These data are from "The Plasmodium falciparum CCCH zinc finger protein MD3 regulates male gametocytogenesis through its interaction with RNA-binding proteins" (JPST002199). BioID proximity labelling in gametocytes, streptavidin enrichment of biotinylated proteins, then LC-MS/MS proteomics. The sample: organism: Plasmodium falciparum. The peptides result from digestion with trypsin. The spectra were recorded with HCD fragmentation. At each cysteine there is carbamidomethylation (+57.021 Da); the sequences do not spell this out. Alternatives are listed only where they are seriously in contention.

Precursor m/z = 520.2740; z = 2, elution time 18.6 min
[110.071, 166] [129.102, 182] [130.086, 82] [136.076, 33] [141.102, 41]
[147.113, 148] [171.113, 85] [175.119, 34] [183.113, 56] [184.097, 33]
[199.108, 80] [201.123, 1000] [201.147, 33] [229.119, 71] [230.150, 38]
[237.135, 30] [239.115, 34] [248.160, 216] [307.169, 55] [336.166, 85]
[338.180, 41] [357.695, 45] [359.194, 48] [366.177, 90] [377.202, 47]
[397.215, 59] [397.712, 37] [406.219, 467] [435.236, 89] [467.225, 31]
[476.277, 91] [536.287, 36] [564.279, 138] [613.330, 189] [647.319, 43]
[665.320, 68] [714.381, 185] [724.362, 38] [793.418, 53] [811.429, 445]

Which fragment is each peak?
{"147.113": "y1+ +K", "248.160": "y2+ +T", "377.202": "y3+ +E", "476.277": "y4+ +V", "613.330": "y5+ +H", "307.169": "y5++", "714.381": "y6+ +T", "357.695": "y6++", "811.429": "y7+ +P", "406.219": "y7++", "229.119": "b2+ +DL", "564.279": "b5+ +PTH", "129.102": "y1-H2O+", "130.086": "y1-NH3+", "230.150": "y2-H2O+", "359.194": "y3-H2O+", "793.418": "y7-H2O+", "397.215": "y7-H2O++", "201.123": "a2+", "171.113": "internal PT-CO", "199.108": "internal PT", "237.135": "internal HV", "239.115": "internal TH", "336.166": "internal PTH", "338.180": "internal THV", "366.177": "internal HVE", "435.236": "internal PTHV", "467.225": "internal THVE", "110.071": "Imm-H"}

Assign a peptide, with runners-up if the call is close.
{"DLPTHVETK": 0.99}

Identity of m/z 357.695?
Peak m/z 357.695 -> y6++: the last 6 residues (THVETK), charge 2+.

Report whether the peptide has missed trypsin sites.
No missed sites.